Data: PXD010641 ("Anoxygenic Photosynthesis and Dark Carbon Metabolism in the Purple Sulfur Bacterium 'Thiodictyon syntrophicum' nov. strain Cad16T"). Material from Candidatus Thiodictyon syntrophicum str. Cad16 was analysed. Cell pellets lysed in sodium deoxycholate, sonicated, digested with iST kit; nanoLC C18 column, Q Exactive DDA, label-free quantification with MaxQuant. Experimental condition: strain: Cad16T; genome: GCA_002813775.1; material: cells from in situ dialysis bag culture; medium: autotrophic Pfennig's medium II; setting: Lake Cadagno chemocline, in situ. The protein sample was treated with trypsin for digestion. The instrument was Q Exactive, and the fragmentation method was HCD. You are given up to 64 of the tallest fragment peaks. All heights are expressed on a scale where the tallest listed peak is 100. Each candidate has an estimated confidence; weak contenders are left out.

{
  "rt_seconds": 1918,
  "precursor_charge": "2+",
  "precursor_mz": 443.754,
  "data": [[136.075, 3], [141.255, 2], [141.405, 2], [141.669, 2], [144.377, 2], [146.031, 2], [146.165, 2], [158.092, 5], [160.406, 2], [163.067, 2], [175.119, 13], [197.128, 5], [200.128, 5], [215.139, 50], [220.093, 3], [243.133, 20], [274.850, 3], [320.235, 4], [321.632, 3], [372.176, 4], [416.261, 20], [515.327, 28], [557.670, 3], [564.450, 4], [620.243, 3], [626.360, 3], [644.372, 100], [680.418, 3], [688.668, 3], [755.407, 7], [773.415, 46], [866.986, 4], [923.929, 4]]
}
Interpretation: LEEVQLR [almost certain, 99%]
Modified residues: none
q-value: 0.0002
Species: Candidatus Thiodictyon
Observed mass: 885.493 Da
Peak identities:
  158.092 y1-NH3
  175.119 y1
  215.139 a2
  243.133 b2
  372.176 b3
  416.261 y3
  515.327 y4
  626.360 y5-H2O
  644.372 y5
  755.407 y6-H2O
  773.415 y6